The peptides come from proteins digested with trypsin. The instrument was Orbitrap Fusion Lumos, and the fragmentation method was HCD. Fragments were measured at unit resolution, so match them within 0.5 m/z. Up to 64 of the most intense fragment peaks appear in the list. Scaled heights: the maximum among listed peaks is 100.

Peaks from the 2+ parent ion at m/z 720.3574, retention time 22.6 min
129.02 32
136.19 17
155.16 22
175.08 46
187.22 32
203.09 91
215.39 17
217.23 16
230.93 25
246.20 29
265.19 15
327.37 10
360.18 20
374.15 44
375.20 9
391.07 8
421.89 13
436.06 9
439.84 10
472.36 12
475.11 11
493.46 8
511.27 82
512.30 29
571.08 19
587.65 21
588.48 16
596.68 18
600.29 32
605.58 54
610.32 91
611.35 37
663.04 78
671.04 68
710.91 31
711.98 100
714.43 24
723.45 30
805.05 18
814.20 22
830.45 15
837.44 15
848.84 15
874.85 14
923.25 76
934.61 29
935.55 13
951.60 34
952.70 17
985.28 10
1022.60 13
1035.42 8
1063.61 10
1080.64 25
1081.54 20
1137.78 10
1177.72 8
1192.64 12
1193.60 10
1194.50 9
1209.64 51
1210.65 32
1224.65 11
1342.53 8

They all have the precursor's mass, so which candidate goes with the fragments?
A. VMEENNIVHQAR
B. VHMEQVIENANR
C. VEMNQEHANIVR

The answer is VMEENNIVHQAR, option A. Counting the matched b and y ions gives 16 for A, 6 for B and 4 for C.

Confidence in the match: firm
Peak annotations: y1 = 175.08 | y2 = 246.20 | y3 = 374.15 | y4 = 511.27 | y5 = 610.32 | y6 = 723.45 | y7 = 837.44 | y8 = 951.60 | y9 = 1080.64 | y10 = 1209.64 | y10^2+ = 605.58 | y11^2+ = 671.04 | b3 = 360.18 | b7 = 830.45 | a2 = 203.09 | prec-18^2+ = 710.91 | y3 isotope = 375.20 | y4 isotope = 512.30 | y5 isotope = 611.35 | y8 isotope = 952.70 | y9 isotope = 1081.54 | y10 isotope = 1210.65